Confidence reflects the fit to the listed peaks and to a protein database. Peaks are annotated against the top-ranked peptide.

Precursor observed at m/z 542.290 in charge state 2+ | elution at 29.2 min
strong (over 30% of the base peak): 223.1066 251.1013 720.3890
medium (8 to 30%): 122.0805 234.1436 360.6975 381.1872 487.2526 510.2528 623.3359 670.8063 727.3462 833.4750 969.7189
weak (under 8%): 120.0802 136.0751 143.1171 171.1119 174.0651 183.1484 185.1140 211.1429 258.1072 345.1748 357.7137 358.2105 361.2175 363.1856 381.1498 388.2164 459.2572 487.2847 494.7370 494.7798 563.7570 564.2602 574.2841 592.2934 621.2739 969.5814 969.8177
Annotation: 234.14 -> y2; 363.19 -> y3; 510.25 -> y4; 623.34 -> y5; 720.39 -> y6; 360.70 -> y6^2; 833.48 -> y7; 251.10 -> b2; 345.17 -> y3-18; 223.11 -> a2; 183.15 -> int(IP-28); 211.14 -> int(IP); 358.21 -> int(PLF); 487.25 -> int(PLFE); 574.28 -> int(PLFES); 120.08 -> imm F; 136.08 -> imm Y
Top candidate: SYIPLFESK
Confidence: 0.99
Other contenders: n/a
Modified residues: none; Molecular formula: C52H78N10O15; Intensity explained: 69%; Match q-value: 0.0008; From protein: protein-tyrosine-phosphatase (SS50377_15543, V6LJI4); Position in protein: 189-197; Protein's organism: Spironucleus salmonicida; Measured neutral mass: 1082.565 Da

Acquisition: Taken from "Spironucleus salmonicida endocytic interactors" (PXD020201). The sample was prepared from Spironucleus salmonicida. Experimental condition: extract: native anti-HA co-immunoprecipitation eluate. Digestion of the proteins employed trypsin. MS/MS acquired on Orbitrap Fusion Lumos.